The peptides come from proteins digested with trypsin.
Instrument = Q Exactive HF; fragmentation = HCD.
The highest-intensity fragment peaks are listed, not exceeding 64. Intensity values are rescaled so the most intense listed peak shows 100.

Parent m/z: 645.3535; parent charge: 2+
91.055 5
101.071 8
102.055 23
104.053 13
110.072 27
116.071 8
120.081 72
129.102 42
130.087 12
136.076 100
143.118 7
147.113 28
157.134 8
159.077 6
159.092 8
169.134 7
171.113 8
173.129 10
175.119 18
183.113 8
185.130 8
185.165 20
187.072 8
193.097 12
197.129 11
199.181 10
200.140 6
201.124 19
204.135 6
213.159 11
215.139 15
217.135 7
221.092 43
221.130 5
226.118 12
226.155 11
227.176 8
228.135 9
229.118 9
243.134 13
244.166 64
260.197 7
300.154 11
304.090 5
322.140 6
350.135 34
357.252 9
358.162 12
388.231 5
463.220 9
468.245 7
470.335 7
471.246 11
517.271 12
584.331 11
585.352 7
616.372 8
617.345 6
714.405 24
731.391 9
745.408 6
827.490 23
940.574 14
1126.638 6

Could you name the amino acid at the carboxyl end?
The residue is lysine (K).

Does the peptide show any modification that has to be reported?
The answer is no.

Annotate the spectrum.
  147.113 y1+ +K
  244.166 y2+ +P
  357.252 y3+ +L
  470.335 y4+ +L
  714.405 y6+ +ED
  827.490 y7+ +L
  940.574 y8+ +L
  1126.638 y10+ +GE
  221.092 b2+ +YG
  350.135 b3+ +E
  463.220 b4+ +L
  129.102 y1-H2O+
  130.087 y1-NH3+
  226.155 y2-H2O+
  193.097 a2+
  322.140 a3+
  159.077 int. GE-CO
  187.072 int. GE
  199.181 int. LL-CO
  201.124 int. DL-CO
  215.139 int. EL-CO
  227.176 int. LL
  229.118 int. DL
  243.134 int. EL
  300.154 int. GEL
  358.162 int. LED
  471.246 int. LLED
  102.055 Imm-E
  136.076 Imm-Y

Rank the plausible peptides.
YGELLEDLLPK, probability 0.99

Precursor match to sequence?
The error is +0.8 ppm, given a calculated m/z of 645.3530.

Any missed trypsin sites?
None present.

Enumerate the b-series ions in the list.
b2, b3 and b4.

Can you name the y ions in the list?
y1, y2, y3, y4, y6, y7, y8 and y10.